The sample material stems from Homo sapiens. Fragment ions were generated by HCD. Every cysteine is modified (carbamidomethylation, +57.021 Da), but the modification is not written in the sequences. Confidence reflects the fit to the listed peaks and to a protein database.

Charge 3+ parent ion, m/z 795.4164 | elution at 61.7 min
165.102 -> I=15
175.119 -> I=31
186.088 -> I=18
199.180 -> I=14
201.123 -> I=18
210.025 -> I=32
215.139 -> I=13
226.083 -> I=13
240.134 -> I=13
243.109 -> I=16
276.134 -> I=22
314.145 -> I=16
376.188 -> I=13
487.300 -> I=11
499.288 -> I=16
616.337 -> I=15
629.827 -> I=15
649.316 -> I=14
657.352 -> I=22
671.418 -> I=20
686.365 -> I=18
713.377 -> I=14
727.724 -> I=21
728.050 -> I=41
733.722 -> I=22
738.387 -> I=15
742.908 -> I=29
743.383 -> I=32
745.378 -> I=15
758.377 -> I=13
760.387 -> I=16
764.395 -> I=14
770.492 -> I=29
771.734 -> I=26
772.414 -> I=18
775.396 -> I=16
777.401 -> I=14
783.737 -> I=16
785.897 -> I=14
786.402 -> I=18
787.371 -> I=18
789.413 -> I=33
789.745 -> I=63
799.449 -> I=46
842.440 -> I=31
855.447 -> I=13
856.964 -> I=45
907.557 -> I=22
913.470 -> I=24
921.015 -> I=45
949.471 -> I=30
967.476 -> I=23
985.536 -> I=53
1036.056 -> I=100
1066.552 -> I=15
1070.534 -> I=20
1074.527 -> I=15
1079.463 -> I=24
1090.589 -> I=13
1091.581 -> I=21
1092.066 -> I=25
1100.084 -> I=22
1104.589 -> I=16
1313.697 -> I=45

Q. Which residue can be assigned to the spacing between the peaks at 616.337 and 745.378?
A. The match is glutamate (E): gap 129.041, residue mass 129.043.

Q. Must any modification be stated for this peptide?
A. No, there is none to report.

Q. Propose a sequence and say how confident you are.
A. ANQTEKDIILREDLEELQAR 0.99

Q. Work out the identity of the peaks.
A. y17²⁺ = 1036.056 | precursor-NH3³⁺ = 789.745 | y16²⁺ = 985.536 | y13²⁺ = 799.449 | y15²⁺ = 921.015 | y14²⁺ = 856.964 | precursor-H2O³⁺ = 789.413 | y1 = 175.119 | b16²⁺ = 949.471 | y12²⁺ = 742.908 | y18²⁺ = 1100.084 | y18³⁺ = 733.722 | y18-NH3²⁺ = 1091.581 | y11²⁺ = 686.365 | b2 = 186.088 | int. NQ = 243.109 | b3 = 314.145 | y5 = 616.337 | y6 = 745.378 | y10²⁺ = 629.827 | y4 = 487.300